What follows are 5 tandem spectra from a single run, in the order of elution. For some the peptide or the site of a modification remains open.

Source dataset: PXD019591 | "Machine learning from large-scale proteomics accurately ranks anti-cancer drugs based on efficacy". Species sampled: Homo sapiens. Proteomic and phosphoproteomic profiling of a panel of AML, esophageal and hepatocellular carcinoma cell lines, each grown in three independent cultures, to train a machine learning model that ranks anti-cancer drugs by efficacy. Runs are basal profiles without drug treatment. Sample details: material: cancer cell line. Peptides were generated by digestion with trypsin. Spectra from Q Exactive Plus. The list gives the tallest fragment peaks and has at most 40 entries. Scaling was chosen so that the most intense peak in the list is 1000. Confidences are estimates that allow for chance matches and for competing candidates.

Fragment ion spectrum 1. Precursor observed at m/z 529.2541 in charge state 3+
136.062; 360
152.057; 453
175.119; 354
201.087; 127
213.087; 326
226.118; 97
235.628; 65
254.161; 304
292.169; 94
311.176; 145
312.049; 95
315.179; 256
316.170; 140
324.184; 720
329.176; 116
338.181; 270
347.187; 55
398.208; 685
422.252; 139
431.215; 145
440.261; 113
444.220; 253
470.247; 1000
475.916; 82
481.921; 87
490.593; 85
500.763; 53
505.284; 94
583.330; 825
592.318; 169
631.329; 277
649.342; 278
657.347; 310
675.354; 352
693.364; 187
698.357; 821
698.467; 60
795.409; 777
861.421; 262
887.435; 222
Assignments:
175.119 → y1+ +R
470.247 → y4+ +ASH
235.628 → y4++
583.330 → y5+ +L
292.169 → y5++
698.357 → y6+ +D
795.409 → y7+ +P
398.208 → y7++
254.161 → b2+ +PR
422.252 → b4+ +PA
505.284 → b5-H2O+
592.318 → b6-H2O+
693.364 → b7-H3PO4+
347.187 → b7-H3PO4++
213.087 → int(PD)
Proposed sequence: PRPATST(+79.97)PDLASHR
Certainty: very weak
Other candidates: PRPATS(+79.97)TPDLASHR (very weak); PRPAT(+79.97)STPDLASHR (very weak)

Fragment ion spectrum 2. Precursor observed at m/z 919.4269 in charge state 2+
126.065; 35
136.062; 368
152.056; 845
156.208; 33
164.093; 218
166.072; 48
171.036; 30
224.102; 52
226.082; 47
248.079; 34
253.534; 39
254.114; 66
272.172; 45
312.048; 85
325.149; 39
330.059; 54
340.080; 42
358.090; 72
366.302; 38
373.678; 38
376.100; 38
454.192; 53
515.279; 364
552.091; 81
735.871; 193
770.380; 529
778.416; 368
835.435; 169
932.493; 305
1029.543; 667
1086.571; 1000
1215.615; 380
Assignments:
272.172 → y2+ +PR
778.416 → y8+
835.435 → y9+ +G
932.493 → y10+ +P
1029.543 → y11+ +P
515.279 → y11++
1086.571 → y12+ +G
1215.615 → y13+ +E
735.871 → y16++ +PSA
770.380 → y17-H3PO4++
Proposed sequence: LSS(+79.97)PSAEGPPGPPSGPAPR
Certainty: strong
Mods: phosphorylation on S3; Calculated monoisotopic mass: 1836.8407 Da

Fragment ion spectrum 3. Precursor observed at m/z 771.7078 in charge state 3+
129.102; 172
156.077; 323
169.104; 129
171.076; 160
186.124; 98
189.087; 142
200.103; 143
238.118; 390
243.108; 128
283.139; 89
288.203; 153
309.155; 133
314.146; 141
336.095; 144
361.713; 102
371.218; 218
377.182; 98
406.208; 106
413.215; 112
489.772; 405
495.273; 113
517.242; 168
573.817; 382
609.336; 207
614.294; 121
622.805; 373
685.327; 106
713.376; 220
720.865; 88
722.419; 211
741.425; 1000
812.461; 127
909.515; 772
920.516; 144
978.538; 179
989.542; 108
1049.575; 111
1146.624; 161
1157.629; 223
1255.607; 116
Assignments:
156.077 → y1+ +H
243.108 → y2+ +S
314.146 → y3+ +A
413.215 → y4+ +V
722.419 → y7+ +PVI
361.713 → y7++
920.516 → y9+ +PT
1255.607 → y12+ +PAS(+79.97)
720.865 → y14++ +GK
189.087 → b2+ +ST
989.542 → y10-H3PO4+
495.273 → y10-H3PO4++
1157.629 → y12-H3PO4+
171.076 → b2-H2O+
336.095 → int(PAS(+79.97))
Proposed sequence: STAQQELDGKPAS(+79.97)PTPVIVASH
Certainty: strong
Mods: phosphorylation on S13; Calculated monoisotopic mass: 2312.1050 Da; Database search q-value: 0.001

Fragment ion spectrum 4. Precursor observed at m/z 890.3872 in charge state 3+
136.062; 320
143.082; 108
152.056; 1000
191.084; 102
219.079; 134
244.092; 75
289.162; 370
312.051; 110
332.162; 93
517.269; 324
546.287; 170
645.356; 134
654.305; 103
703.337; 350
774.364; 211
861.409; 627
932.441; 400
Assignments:
289.162 → y2+ +NR
517.269 → y4+ +LD
703.337 → y6+ +AD
774.364 → y7+ +A
861.409 → y8+ +S
932.441 → y9+ +A
143.082 → int(AA)
244.092 → int(AGD)
Proposed sequence: C(+57.02)TPGTGLGTS(+79.97)PALAGDEAASAADLDNR selected as M+1
Certainty: very weak
Other candidates: C(+57.02)T(+79.97)PGTGLGTSPALAGDEAASAADLDNR selected as M+1 (very weak)

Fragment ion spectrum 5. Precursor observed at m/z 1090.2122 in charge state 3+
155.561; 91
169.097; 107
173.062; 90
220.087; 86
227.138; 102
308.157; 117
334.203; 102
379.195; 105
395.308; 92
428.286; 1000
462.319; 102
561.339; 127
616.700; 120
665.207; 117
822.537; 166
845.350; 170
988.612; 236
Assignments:
428.286 → y4+
822.537 → y8+
845.350 → b8+
988.612 → y10-H3PO4+
169.097 → int(AP)
Proposed sequence: SEAEDLAEPLSSTEGVAPLSQAPS(+79.97)PLAIPAIK
Certainty: weak